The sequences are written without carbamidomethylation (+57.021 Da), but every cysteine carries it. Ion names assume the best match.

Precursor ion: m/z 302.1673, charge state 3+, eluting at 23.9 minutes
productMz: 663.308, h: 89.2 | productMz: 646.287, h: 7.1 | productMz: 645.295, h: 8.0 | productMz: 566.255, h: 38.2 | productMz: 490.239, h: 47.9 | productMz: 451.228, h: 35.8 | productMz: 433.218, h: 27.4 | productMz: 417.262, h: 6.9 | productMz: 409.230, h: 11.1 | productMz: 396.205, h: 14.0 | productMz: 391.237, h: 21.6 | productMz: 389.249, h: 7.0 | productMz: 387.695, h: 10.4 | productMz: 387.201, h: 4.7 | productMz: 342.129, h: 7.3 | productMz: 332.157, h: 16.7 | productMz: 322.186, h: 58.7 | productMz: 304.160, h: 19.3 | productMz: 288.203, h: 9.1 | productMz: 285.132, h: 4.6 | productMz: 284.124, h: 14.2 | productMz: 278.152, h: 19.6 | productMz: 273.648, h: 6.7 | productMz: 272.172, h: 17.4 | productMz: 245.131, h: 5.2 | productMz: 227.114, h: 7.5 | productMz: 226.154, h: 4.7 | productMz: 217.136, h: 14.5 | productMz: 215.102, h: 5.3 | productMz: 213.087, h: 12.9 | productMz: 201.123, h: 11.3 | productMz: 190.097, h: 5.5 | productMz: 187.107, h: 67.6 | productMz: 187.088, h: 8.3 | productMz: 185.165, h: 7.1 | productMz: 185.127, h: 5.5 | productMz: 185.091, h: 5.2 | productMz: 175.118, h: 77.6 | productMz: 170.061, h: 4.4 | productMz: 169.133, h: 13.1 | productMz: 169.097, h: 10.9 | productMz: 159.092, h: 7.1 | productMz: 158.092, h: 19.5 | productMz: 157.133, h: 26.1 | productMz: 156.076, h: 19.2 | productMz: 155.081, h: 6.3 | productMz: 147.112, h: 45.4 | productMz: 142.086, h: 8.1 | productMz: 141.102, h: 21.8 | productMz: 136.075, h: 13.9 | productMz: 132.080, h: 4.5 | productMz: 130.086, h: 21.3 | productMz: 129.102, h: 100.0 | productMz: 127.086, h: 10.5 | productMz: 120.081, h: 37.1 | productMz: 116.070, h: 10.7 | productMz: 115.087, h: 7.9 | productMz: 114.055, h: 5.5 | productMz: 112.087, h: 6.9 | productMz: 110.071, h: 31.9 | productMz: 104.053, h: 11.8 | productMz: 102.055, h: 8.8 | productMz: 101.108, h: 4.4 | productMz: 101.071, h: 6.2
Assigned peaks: 175.12 = y1 | 322.19 = y2 | 451.23 = y3 | 566.26 = y4 | 663.31 = y5 | 332.16 = y5^2 | 396.21 = y6^2 | 158.09 = y1-NH3 | 433.22 = y3-H2O | 645.30 = y5-H2O | 646.29 = y5-NH3 | 387.20 = y6-H2O^2 | 387.70 = y6-NH3^2 | 342.13 = internal PDE | 101.11 = K immonium | 102.06 = E immonium | 112.09 = R-NH3 immonium | 120.08 = F immonium
Possible identities:
1) LKPDEFR: almost certain
Modifications: none | Calculated monoisotopic mass: 903.4814 Da | Error: -1.5 ppm | Intensity explained: 39% | Cleavages seen: 6 of 6 | Precursor neutral mass: 903.480 Da | Stretches of unproven order: none

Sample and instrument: The digestion used trypsin. The instrument in this experiment was Q Exactive.